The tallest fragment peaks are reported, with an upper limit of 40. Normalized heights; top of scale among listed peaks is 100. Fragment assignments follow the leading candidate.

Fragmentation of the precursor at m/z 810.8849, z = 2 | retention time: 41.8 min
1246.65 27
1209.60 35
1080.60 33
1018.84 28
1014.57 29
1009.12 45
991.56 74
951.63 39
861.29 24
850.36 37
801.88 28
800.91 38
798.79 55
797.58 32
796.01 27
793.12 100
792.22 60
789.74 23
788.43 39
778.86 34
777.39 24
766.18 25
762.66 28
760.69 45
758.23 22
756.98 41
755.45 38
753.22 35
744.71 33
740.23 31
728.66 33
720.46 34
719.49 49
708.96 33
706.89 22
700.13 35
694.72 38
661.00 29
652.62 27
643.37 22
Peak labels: [(719.49, "y7"), (850.36, "y8 +M"), (951.63, "y9 +T"), (1080.60, "y10 +E"), (1209.60, "y11 +E"), (1246.65, "b11")]
Match: LNALEETMKSEGLGE - high, 99%
Modifications: none
Chemical formula: C67H113N17O27S
Error: -9.9 ppm
Bonds covered: 6 of 14
Source protein: Phosphocarrier protein HPr (ptsH, P08877)
Protein positions: 74-88
Organism: Bacillus subtilis
Residues the ladder does not order: L1-L4, K9-E11, G12-E15

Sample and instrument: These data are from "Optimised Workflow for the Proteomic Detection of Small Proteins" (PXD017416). Sampled organism(s): Bacillus subtilis subsp. subtilis str. 168. Experimental condition: strain: 168 trp+; material: cells (intracellular proteins); extract: Arg-C digest; method: LTQ Orbitrap Elite, CID. Fragmentation method: CID. Low-resolution MS/MS; allow 0.5 m/z on fragment masses.